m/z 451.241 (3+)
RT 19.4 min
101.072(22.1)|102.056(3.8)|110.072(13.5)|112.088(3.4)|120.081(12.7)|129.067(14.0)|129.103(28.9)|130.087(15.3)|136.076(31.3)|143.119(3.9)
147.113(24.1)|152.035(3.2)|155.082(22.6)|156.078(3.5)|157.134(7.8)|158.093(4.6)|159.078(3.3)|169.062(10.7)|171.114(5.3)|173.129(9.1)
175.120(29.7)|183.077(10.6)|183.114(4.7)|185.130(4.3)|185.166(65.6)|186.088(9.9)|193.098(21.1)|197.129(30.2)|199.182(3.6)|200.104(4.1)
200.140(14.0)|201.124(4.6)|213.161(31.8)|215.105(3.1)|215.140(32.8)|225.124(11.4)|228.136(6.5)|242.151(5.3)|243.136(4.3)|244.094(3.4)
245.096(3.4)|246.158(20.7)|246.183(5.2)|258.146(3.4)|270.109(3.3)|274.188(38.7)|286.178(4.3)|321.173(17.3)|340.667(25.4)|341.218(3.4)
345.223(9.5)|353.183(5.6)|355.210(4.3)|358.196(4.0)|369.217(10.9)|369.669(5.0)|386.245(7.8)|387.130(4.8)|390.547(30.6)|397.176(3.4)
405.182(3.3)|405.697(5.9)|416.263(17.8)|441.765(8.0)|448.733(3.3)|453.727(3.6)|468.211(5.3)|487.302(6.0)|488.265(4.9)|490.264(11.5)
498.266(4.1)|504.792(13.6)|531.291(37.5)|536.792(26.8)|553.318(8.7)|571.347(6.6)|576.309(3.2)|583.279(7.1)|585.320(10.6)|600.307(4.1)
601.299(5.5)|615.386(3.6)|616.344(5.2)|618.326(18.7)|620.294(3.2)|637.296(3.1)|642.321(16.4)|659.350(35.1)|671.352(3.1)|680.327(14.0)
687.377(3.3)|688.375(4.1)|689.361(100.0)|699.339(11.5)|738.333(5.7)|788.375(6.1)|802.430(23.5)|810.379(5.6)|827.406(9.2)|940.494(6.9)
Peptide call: TVARGDASPGAPPR, 45%
Neutral mass: 1350.701 Da
Peak annotations: 175.120 = y1+, 369.217 = y3+, 576.309 = y12++, 201.124 = b2+, 600.307 = b6+, 671.352 = b7+, 158.093 = y1-NH3+, 453.727 = y10-H2O++, 183.114 = b2-H2O+, 583.279 = b6-NH3+, 173.129 = a2+, 112.088 = imm. R-NH3

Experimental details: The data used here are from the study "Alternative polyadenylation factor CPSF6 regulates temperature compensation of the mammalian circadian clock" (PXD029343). Sampled organism(s): Homo sapiens. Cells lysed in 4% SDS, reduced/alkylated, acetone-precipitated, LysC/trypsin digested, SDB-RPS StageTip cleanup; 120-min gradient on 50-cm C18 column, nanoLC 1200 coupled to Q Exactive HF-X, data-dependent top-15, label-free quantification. Experimental condition: strain: U-2 OS; material: cells. Enzymatic digestion was performed using trypsin. Fragmentation was carried out by HCD.